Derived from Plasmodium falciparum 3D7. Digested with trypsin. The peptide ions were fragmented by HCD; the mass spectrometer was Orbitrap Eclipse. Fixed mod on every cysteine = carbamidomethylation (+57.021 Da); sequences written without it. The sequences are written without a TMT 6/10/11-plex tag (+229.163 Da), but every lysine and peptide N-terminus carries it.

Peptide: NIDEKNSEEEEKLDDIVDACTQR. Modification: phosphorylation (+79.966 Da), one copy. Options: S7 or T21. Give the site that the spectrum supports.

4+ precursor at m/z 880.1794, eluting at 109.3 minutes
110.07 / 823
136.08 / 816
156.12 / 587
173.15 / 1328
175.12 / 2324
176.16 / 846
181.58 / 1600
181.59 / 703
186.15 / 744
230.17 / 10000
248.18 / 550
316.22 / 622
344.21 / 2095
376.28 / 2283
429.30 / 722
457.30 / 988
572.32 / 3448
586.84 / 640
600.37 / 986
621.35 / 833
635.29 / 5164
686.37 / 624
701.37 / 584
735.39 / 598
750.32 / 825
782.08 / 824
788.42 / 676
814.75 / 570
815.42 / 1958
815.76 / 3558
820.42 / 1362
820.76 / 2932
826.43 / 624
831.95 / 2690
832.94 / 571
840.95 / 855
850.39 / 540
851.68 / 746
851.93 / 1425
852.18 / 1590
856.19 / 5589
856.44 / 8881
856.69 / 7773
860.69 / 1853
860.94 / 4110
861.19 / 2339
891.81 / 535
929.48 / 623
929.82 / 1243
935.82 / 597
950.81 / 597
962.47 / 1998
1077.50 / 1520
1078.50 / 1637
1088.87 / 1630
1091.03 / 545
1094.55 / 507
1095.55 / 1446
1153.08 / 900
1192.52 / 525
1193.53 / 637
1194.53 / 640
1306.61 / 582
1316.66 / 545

S7, not T21, is consistent with y5 at 635.29, y8 at 962.47 and y9 at 1077.50. The modified residue is S7: NIDEKNS[Phospho]EEEEKLDDIVDACTQR.

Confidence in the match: near certain
Assignments: 230.17 [cleaved tag], 635.29 [y5], 572.32 [b3], 175.12 [y1], 344.21 [b1], 962.47 [y8], 1078.50 [y9 M+1], 1077.50 [y9], 457.30 [b2], 621.35 [b7-H3PO4(2+)], 750.32 [y6], 429.30 [a2], 586.84 [b6(2+)], 1194.53 [y10 M+2], 1193.53 [y10 M+1], 316.22 [a1], 701.37 [b4], 1192.52 [y10]